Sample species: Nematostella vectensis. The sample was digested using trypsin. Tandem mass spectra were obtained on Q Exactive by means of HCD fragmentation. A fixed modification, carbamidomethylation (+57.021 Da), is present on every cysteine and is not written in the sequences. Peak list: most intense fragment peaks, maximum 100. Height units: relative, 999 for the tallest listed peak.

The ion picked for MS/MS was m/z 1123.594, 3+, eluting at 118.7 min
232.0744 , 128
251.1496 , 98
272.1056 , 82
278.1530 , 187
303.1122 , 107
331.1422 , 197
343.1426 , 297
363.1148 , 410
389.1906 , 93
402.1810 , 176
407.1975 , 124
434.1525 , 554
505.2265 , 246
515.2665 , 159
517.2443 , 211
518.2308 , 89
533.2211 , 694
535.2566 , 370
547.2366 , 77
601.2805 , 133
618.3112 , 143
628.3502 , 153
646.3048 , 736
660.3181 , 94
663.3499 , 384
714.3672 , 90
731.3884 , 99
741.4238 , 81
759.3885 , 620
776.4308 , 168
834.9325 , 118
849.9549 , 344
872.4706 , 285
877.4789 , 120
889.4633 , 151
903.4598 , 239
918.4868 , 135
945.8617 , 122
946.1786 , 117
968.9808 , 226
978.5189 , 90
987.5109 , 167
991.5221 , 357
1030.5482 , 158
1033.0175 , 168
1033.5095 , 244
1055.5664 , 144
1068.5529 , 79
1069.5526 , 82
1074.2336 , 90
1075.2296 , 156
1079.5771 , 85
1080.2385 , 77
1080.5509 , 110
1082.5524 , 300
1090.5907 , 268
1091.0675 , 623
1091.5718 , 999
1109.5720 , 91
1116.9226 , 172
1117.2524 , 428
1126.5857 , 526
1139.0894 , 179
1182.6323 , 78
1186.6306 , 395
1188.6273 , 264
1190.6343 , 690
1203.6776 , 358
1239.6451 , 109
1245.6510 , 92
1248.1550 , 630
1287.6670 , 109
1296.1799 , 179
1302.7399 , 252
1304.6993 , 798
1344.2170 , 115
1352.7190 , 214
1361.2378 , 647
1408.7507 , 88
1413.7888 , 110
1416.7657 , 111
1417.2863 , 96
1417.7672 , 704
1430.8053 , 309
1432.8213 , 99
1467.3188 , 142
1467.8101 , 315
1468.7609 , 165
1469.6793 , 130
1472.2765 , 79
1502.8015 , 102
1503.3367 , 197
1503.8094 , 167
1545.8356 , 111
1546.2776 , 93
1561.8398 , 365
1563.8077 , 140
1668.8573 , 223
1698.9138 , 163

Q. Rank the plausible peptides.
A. MACAVLLLDKAPTFHHM[Oxidation]QVLVNTVKQEMK [90%]

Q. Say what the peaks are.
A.
* 278.1530 = y2
* 303.1122 = internal-ACA
* 331.1422 = internal-CAV
* 363.1148 = b3
* 389.1906 = y3-H2O
* 402.1810 = internal-ACAV
* 407.1975 = y3
* 434.1525 = b4
* 505.2265 = a5
* 517.2443 = y4-H2O
* 518.2308 = y4-NH3
* 533.2211 = b5
* 535.2566 = y4
* 618.3112 = a6
* 646.3048 = b6
* 663.3499 = y5
* 731.3884 = a7
* 759.3885 = b7
* 834.9325 = b15²⁺
* 872.4706 = b8
* 903.4598 = b16²⁺
* 987.5109 = b9
* 1182.6323 = y20-H2O²⁺
* 1186.6306 = b11
* 1408.7507 = b25-H2O²⁺
* 1503.8094 = y26²⁺
* 1546.2776 = b27²⁺
* 1563.8077 = y13
* 1668.8573 = b15

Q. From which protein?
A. Vitellogenin (NEMVEDRAFT_v1g205229, A7S177), residues 632 to 660.

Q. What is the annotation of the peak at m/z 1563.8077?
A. The identity of the m/z 1563.8077 peak is y13: the last 13 residues (MQVLVNTVKQEMK), charge 1+.

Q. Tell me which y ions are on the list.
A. y2, y3, y4, y5, y13 and y26.

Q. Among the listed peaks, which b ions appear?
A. b3, b4, b5, b6, b7, b8, b9, b11, b15, b16 and b27.